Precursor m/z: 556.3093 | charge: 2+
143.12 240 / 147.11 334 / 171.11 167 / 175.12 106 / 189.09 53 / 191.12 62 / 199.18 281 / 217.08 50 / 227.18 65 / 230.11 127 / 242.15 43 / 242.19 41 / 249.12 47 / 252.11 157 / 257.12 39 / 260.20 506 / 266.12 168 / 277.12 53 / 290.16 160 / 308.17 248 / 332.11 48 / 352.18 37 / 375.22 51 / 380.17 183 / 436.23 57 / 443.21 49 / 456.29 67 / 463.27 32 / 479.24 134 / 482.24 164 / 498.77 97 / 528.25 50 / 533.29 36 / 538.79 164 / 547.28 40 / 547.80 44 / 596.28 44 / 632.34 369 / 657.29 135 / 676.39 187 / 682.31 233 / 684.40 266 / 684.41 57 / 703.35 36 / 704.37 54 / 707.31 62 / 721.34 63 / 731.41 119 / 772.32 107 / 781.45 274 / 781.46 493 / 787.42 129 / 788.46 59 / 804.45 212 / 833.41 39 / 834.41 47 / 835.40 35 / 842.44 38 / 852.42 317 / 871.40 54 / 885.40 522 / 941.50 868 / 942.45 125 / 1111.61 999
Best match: GIHQSTIDLK (0.99)
Molecular formula: C48H82N14O16
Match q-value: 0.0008
Measured neutral mass: 1110.604 Da
Order not fixed by the main ion series: G1-I2, S5-I7
Interpreted peaks:
a2: 143.12
y1: 147.11
b2: 171.11
y2-18: 242.19
y2: 260.20
b3-18: 290.16
b3: 308.17
y3: 375.22
b4: 436.23
prec-17^2: 547.80
y6: 676.39
y7-17: 787.42
y7: 804.45
b8-18: 834.41
b8-17: 835.40
b8: 852.42
y8: 941.50
prec: 1111.61

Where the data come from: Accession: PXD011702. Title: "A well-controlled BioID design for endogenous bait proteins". In terms of species, the sample is from Homo sapiens. The sample: strain: HCT116; material: cells; treatment: doxorubicin and biotin; dose: doxorubicin 1 µM; biotin 50 µM; time: 24 h; medium: McCoy's 5A with dialyzed FBS; extract: streptavidin enrichment of biotinylated proteins. Proteolysis: trypsin. These spectra were measured on Q Exactive. Fragment m/z values are singly charged equivalents where a charge could be assigned, and as recorded otherwise.